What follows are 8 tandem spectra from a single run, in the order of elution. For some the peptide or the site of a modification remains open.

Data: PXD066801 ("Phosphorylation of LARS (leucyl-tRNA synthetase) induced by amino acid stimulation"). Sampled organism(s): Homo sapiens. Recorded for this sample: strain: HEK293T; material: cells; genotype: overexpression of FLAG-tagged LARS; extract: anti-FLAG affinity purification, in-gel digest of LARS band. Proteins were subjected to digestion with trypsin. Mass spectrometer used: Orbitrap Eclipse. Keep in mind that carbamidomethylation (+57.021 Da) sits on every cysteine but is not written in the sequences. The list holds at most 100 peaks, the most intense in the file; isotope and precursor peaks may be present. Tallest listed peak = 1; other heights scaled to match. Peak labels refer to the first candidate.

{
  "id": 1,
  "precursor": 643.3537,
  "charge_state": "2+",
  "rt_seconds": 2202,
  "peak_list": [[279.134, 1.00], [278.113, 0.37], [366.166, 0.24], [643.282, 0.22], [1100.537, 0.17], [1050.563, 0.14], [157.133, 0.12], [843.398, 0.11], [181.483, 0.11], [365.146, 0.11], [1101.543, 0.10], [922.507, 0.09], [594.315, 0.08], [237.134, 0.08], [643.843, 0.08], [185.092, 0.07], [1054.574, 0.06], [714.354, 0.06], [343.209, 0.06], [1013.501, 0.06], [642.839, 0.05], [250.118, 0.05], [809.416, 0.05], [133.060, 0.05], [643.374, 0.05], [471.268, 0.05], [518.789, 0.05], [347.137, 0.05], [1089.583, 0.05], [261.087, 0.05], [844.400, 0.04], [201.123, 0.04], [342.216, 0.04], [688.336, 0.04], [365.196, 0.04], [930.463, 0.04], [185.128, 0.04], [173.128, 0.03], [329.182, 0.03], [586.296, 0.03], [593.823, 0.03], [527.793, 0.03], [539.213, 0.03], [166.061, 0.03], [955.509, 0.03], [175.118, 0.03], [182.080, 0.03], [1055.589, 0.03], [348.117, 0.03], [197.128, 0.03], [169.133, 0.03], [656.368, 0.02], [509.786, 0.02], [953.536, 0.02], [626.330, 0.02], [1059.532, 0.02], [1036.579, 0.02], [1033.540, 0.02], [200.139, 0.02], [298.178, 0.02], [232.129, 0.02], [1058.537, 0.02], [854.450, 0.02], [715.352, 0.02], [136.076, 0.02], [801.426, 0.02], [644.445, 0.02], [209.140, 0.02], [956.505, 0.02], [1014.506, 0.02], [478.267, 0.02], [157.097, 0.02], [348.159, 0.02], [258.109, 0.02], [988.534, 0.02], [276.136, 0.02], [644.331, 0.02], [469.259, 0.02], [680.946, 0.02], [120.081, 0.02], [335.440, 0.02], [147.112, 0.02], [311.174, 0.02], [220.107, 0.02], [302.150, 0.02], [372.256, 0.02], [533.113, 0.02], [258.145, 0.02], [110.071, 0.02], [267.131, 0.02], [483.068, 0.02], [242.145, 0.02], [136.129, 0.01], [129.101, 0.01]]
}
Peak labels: 133.06 y1 +N, 232.13 y2 +V, 988.53 y9, 1089.58 y10 +T, 593.82 y11^2 +P, 197.13 b2 +VP, 298.18 b3 +T, 656.37 b6 +TEK, 854.45 b8 +PT, 953.54 b9 +V, 1054.57 b10 +T, 527.79 b10^2, 1036.58 b10-18, 518.79 b10-18^2, 169.13 a2
Matches:
1. VPTTEKPTVTVN (confidence 0.85)
PTMs: none
Species: Homo sapiens

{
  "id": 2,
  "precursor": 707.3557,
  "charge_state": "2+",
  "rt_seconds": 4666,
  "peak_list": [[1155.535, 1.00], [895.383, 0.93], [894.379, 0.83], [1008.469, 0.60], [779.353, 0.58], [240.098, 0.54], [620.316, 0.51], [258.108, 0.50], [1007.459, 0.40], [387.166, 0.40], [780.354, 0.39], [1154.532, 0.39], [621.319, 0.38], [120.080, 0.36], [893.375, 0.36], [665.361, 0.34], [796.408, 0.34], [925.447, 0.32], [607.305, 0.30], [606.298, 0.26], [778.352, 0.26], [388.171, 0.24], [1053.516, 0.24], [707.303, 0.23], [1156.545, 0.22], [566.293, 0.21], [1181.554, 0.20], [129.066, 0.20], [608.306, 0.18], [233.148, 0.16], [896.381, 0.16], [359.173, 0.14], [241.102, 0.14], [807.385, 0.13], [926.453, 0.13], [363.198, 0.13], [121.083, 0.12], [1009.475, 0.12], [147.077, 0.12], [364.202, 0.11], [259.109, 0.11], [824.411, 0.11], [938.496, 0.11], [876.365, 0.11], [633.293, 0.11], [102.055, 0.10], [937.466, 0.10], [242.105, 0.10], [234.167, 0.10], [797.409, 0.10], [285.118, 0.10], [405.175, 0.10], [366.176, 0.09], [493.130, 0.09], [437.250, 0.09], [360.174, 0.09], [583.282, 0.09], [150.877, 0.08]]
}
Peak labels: 233.15 y2 +TL, 437.25 b4, 566.29 b5 +E, 665.36 b6 +V, 796.41 b7 +M, 925.45 b8 +E, 1053.52 b9 +Q, 1181.55 b10 +Q, 633.29 b11-17^2, 102.06 E immonium, 797.41 b7 M+1, 926.45 b8 M+1
Matches:
1. SVLHEVMEQQTL (confidence 0.99)
PTMs: none
Species: Homo sapiens

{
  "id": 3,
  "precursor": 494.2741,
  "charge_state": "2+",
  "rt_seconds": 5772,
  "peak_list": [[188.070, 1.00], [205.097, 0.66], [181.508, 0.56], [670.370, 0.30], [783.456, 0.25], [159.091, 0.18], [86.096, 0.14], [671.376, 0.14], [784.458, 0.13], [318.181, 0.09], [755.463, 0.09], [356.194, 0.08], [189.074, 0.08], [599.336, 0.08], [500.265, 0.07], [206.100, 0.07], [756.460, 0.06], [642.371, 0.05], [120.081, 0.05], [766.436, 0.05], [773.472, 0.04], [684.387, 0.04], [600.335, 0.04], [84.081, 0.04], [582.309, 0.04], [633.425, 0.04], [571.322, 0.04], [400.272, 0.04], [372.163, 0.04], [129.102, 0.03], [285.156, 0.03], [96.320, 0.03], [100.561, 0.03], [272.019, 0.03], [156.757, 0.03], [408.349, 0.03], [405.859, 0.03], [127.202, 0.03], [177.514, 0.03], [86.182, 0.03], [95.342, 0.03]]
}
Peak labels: 205.10 y1 +W, 318.18 y2 +L, 500.27 b4, 599.34 b5 +V, 670.37 b6 +A, 783.46 b7 +L, 582.31 b5-17, 766.44 b7-17, 755.46 a7, 285.16 internal-NAV, 356.19 internal-NAVA, 84.08 K-17 immonium, 86.10 L/I immonium, 159.09 W immonium, 206.10 y1 M+1, 600.34 b5 M+1, 671.38 b6 M+1, 756.46 a7 M+1, 784.46 b7 M+1
Matches:
1. KWNAVALW (confidence 0.98)
PTMs: none
Species: Homo sapiens

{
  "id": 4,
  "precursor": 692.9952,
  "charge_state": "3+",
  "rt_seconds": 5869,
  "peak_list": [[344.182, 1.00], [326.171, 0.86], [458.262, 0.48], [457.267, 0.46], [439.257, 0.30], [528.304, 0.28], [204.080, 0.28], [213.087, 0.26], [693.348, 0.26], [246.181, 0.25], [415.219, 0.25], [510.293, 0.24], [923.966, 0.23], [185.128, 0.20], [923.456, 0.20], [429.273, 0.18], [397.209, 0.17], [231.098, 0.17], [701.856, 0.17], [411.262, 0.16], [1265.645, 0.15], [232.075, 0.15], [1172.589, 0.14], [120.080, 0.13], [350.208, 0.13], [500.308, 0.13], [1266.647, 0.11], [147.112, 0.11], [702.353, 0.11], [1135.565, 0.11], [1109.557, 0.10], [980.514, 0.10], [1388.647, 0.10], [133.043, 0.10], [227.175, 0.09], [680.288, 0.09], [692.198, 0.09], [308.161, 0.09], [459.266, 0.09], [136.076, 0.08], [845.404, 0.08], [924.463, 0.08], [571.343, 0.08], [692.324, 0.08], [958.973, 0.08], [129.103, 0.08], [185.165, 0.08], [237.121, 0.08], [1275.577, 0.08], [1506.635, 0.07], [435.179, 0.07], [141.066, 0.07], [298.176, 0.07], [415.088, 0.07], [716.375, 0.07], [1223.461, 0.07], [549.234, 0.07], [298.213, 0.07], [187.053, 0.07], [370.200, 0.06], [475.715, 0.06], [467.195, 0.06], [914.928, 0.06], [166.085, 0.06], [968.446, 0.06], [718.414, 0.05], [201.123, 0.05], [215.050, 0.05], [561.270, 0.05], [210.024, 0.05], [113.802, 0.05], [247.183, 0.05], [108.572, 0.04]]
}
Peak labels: 147.11 y1 +K, 246.18 y2 +V, 458.26 y4 +PD, 571.34 y5 +I, 718.41 y6 +F, 980.51 y8 +FD, 1109.56 y9 +E, 1265.65 y11 +GV, 701.86 y12^2 +H, 923.46 y16^2, 958.97 y17^2 +A, 232.08 b2 +CA, 435.18 b8^2, 549.23 b10^2 +VE, 680.29 b12^2 +FD, 1506.64 b13 +F, 129.10 y1-18, 344.18 y3-17, 475.72 b9-18^2, 133.04 a1, 204.08 a2, 326.17 internal-IPD, 120.08 F immonium, 247.18 y2 M+1, 459.27 y4 M+1, 702.35 y12^2 M+1, 1266.65 y11 M+1
Matches:
1. CANETVHGVEFDFIPDVK (confidence 0.99)
PTMs: only the fixed ones
Species: Homo sapiens

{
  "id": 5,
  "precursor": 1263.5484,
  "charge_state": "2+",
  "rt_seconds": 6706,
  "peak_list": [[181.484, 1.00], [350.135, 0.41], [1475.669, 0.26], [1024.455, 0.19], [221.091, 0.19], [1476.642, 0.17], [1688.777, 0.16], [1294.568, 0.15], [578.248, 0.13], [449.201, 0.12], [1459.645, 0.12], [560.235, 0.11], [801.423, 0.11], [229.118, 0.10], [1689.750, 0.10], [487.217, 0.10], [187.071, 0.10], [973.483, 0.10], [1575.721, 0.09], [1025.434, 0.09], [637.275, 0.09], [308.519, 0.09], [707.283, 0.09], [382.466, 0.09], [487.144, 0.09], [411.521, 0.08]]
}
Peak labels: 801.42 y7, 973.48 y9 +GD, 1475.67 y13, 1688.78 y15 +NV, 221.09 b2 +YG, 350.14 b3 +E, 449.20 b4 +V, 578.25 b5 +E, 707.28 b6 +E, 560.24 b5-18
Matches:
1. YGEVEEMNVCDNLGDHLVGNVY (confidence 0.90)
PTMs: only the fixed ones
Species: Homo sapiens

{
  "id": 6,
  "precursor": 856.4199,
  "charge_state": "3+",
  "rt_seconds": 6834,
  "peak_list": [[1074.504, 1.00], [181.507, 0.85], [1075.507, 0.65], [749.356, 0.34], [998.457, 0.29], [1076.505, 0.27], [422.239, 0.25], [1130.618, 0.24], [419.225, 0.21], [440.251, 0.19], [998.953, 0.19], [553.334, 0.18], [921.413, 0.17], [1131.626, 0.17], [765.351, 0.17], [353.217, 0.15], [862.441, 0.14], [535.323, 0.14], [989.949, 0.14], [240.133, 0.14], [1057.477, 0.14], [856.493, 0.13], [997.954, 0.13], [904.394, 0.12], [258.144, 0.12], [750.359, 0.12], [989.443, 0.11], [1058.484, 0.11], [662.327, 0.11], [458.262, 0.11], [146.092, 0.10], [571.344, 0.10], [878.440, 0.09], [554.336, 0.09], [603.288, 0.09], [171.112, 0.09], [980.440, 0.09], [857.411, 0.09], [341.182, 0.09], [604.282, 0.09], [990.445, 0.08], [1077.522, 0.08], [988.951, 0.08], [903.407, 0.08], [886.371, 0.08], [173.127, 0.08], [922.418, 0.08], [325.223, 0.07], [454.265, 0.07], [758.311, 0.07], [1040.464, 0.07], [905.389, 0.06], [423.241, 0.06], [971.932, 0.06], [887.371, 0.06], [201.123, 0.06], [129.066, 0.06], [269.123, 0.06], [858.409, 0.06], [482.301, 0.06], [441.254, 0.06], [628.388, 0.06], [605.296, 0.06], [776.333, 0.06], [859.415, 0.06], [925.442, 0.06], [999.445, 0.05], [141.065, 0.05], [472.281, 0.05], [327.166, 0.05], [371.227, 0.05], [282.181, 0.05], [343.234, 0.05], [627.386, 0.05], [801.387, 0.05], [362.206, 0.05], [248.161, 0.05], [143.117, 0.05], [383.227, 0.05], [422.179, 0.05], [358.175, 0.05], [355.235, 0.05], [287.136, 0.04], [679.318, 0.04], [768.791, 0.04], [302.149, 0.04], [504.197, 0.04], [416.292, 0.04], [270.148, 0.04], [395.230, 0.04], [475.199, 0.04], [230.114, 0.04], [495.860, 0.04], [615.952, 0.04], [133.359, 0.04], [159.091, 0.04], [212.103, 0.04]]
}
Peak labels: 776.33 y6, 904.39 y7 +Q, 1074.50 y9 +GL, 765.35 b7, 886.37 y7-18, 1057.48 y9-17, 679.32 y13-17^2, 240.13 b2-17, 159.09 W immonium, 887.37 y7-18 M+1, 1058.48 y9-17 M+1, 1075.51 y9 M+1, 1076.51 y9 M+2
Matches:
1. QKDQHAGARQAGSVGGLQWCGEPK with an M+2 precursor (confidence 0.55)

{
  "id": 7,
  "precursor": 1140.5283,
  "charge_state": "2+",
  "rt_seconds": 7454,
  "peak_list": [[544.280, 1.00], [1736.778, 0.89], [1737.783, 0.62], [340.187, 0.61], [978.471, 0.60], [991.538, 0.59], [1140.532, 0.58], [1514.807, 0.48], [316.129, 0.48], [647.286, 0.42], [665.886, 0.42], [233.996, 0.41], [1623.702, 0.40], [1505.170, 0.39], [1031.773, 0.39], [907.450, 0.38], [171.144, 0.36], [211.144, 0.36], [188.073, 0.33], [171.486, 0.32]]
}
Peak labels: 544.28 y4, 647.29 b6, 907.45 b8 +FI, 978.47 b9 +A, 1623.70 b14, 1736.78 b15 +I, 316.13 y2-18, 1140.53 prec^2, 211.14 internal-IP, 340.19 internal-PIE, 1737.78 b15 M+1
Matches:
1. KCGETAFIAPQCEMIPIEW (confidence 0.90)
PTMs: only the fixed ones
Species: Homo sapiens

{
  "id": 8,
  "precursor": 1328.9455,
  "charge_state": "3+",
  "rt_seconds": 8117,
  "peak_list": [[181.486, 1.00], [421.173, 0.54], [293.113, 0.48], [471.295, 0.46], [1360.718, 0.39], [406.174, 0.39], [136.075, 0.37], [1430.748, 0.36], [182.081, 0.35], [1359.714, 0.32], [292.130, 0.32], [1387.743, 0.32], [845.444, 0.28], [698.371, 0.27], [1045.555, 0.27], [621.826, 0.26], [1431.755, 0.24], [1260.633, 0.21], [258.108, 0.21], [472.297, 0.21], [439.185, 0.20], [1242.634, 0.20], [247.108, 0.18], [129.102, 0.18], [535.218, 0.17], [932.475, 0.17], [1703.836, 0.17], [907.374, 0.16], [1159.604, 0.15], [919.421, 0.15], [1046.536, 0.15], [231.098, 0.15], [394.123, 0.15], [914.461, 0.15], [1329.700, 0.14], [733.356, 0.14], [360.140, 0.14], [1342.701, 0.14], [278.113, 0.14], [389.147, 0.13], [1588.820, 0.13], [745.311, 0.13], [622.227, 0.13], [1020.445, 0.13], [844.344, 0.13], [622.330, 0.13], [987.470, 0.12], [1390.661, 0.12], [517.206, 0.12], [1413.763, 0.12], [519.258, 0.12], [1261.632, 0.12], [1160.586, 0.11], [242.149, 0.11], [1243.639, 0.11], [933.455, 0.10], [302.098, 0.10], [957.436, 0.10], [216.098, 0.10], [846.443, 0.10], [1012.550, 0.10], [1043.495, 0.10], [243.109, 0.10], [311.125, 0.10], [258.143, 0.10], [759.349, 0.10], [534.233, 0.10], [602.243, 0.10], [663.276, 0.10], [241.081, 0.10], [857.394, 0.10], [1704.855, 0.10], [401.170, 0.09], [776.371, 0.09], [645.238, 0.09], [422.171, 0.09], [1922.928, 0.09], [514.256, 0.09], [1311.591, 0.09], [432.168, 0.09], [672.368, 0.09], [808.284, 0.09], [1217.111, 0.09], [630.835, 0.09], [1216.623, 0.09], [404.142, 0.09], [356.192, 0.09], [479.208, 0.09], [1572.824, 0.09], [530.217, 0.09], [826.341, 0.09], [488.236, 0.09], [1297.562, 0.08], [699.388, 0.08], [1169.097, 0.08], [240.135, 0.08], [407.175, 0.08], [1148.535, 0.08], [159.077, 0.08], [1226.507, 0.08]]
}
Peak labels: 844.34 y13^2, 1390.66 y24^2, 957.44 b10, 129.10 y1-18, 258.14 y2-18, 136.08 Y immonium
Matches:
1. GQTGGDVNVEMDAAPGVDLSRILNEMRDQYEQM[Oxidation]AEK with an M+2 precursor (confidence 0.30)
2. GQTGGDVNVEMDAAPGVDLSRILNEM[Oxidation]RDQYEQMAEK with an M+2 precursor (confidence 0.30)
Same sequence; the site is what is uncertain.